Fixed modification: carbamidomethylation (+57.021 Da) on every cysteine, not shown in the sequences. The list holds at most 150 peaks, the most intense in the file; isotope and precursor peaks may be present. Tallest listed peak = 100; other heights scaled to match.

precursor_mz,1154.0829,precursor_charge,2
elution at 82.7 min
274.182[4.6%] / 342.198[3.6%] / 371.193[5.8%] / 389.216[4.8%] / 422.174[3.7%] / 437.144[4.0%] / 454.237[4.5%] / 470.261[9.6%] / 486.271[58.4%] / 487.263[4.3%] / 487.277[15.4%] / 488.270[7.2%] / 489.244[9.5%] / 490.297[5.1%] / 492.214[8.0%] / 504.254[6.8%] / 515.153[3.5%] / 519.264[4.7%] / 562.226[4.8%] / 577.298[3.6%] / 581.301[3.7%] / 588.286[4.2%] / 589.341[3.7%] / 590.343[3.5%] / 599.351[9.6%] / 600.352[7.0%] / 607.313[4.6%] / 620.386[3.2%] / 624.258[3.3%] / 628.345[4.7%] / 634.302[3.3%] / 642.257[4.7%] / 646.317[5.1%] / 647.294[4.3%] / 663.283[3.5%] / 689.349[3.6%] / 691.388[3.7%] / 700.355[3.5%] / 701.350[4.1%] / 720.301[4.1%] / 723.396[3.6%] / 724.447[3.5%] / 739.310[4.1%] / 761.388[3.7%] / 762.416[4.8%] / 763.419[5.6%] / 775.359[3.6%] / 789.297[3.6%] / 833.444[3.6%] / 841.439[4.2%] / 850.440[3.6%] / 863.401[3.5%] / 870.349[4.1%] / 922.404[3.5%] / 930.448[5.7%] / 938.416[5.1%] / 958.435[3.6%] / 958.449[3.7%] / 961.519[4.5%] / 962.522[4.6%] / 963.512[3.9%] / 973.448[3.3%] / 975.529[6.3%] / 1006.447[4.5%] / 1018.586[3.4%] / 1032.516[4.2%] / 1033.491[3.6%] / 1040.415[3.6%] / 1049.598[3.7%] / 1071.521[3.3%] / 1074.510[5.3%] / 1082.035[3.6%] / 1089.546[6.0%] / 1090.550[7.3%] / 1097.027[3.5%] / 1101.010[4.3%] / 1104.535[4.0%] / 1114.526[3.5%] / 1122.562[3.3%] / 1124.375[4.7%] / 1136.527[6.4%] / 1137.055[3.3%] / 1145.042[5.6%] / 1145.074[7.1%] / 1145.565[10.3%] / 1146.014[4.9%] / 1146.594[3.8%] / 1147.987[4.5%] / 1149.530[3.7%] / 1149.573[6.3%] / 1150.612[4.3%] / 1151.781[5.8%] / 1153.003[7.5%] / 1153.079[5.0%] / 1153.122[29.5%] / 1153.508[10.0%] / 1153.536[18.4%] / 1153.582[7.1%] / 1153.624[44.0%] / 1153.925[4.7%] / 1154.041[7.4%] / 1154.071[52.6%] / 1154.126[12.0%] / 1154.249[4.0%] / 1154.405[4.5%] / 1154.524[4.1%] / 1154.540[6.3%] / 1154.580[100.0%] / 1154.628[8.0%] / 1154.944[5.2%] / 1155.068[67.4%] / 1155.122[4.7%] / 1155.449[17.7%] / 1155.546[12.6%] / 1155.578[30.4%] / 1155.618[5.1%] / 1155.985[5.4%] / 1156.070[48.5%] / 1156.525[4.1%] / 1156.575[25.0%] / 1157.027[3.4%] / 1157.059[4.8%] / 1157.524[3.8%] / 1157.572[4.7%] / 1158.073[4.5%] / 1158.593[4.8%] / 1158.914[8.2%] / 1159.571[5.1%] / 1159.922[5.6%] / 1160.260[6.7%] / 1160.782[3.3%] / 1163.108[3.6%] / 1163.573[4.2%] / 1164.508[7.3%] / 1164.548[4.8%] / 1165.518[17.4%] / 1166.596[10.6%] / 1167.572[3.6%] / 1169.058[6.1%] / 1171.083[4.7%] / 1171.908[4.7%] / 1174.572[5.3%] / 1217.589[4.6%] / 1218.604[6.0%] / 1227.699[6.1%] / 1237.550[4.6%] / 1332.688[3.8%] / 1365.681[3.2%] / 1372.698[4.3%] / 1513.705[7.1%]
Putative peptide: QIEVFTEELQEQAYIPDVR
Probability: 99%
Could also be: -
Modifications: none; Molecular formula: C103H159N25O35; Monoisotopic mass: 2306.1430 Da; Matched intensity: 15%; Backbone bonds with an ion: 11 of 18; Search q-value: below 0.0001; Observed mass: 2306.151 Da
Annotation: b(3) 371.19; y(3) 389.22; b(4) 470.26; y(4) 486.27; y(4) 13C 487.28; y(5) 599.35; y(5) 13C 600.35; b(6)-18 700.36; b(6)-17 701.35; y(6) 762.42; y(7) 833.44; b(8)-18 958.45; y(8) 961.52; y(8) 13C 962.52; y(17)(2+) 1033.49; b(9)-18 1071.52; b(9) 1089.55; y(9) 1090.55; precursor-18(2+) 1145.07; b(10) 1217.59; y(10) 1218.60

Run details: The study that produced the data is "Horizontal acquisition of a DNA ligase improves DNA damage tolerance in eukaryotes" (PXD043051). The sample analysed here came from Adineta vaga. Experimental condition: material: whole animal soluble protein extract. Protein cleavage by trypsin. Source instrument: timsTOF Pro.